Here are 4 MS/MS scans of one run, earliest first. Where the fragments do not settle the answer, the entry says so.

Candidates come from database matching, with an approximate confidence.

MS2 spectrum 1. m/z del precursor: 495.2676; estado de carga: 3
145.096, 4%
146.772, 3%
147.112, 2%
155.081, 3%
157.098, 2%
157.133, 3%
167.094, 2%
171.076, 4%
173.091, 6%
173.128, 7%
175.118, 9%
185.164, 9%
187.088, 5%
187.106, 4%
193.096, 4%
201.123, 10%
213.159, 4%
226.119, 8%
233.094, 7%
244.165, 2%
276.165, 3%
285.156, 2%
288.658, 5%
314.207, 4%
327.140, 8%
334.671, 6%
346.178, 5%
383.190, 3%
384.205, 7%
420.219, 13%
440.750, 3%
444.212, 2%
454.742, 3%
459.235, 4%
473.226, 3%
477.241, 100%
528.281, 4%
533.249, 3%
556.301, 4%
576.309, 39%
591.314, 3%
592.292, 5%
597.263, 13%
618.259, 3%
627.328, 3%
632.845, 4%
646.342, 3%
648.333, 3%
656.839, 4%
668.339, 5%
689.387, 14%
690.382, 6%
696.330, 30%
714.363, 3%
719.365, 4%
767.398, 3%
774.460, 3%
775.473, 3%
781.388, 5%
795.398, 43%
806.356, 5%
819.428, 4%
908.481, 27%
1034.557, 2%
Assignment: STVH[+57.0215]DVVLVGGSTR, probability 0.60 / [+57.0215]-STVHDVVLVGGSTR, probability 0.05 / STVHD[+57.0215]VVLVGGSTR, probability 0.05
The fragments leave the site open.
Matched peaks, assuming the first:
477.241: y5
795.398: b7
576.309: y6
696.330: b6
908.481: b8
689.387: y7
420.219: y4
597.263: b5
201.123: int TV
185.164: int VL-CO
175.118: y1
173.128: int TV-CO
288.658: y6++
668.339: a6
171.076: b2-H2O
213.159: int VL
459.235: y5-H2O
276.165: y2
454.742: b8++
767.398: a7
157.098: int VG

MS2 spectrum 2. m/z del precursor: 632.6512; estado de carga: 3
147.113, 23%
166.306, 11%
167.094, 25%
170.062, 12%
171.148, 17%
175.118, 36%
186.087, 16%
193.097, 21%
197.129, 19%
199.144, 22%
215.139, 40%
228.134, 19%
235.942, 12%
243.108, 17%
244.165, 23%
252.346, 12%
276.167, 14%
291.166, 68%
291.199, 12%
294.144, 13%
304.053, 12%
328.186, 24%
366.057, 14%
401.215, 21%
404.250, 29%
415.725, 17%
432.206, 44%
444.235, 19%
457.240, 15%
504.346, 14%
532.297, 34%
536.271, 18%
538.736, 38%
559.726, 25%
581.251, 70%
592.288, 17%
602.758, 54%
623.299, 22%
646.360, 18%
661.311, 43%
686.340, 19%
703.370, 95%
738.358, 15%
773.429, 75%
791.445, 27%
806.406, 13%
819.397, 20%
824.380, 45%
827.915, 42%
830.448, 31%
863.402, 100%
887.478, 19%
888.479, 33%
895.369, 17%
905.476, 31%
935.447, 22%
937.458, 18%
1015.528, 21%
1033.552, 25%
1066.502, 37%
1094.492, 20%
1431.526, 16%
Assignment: EILH[+57.0215]IQGGQC[+57.0215]GNQIGSK, probability 0.60 / E[+57.0215]ILHIQGGQC[+57.0215]GNQIGSK, probability 0.10
The fragments leave the site open.
Matched peaks, assuming the first:
863.402: y8
703.370: y7
773.429: b6-H2O
291.166: y3
432.206: y8++
215.139: a2
532.297: b4-H2O
830.448: b7-H2O
905.476: b8
404.250: y4
791.445: b6
1033.552: b9
147.113: y1
1015.528: b9-H2O
887.478: b8-H2O
686.340: y7-NH3
444.235: b8-H2O++
646.360: y6
415.725: b7-H2O++
243.108: int NQ
186.087: int QG

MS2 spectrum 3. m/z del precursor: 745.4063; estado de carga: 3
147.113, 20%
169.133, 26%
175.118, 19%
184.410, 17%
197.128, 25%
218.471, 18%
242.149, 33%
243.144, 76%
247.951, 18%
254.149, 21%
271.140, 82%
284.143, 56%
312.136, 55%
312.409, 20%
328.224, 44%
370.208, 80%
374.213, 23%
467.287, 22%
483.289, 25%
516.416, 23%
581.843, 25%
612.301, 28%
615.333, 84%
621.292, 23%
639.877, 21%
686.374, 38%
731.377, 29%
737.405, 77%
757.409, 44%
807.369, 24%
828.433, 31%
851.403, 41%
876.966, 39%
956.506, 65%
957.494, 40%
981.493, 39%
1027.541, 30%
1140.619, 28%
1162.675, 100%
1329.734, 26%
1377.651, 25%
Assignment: [+57.0215]-NVVLPTGGDAIIAGAAAAPEEIK, probability 0.70
Matched peaks:
615.333: y5
271.140: b2
370.208: b3
243.144: a2
956.506: y10
757.409: y7
981.493: b10
686.374: y6
242.149: int IAG
828.433: y8
1027.541: y11
1140.619: y12
483.289: b4
147.113: y1

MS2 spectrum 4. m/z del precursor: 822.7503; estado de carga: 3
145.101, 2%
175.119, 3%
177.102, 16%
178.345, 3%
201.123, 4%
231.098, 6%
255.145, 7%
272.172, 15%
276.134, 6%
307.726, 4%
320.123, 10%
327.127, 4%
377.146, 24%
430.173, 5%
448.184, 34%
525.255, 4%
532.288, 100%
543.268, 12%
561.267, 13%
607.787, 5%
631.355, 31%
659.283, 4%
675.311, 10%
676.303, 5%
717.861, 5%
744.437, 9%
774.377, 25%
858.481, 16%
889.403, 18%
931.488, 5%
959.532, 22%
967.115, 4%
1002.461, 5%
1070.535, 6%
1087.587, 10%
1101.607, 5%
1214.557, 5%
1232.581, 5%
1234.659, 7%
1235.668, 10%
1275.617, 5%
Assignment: [+57.0215]-FDGAINVDITEFQTNLVPYPR, probability 0.70
Matched peaks:
532.288: y4
448.184: b4
631.355: y5
774.377: b7
377.146: b3
959.532: y8
889.403: b8
177.102: a1
858.481: y7
272.172: y2
561.267: b5
320.123: b2
1087.587: y9
675.311: b6
1235.668: y10 isotope
744.437: y6
255.145: y2-NH3
1234.659: y10
276.134: int FQ
231.098: int TE
1232.581: b11
1214.557: b11-H2O
430.173: b4-H2O
175.119: y1

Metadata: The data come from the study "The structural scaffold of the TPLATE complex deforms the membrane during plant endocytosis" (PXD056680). Biological source: Arabidopsis thaliana. The study determines the structure and flexibility of the plant TPLATE endocytic complex by integrative structural approaches including crosslinking mass spectrometry. The sample was digested using trypsin.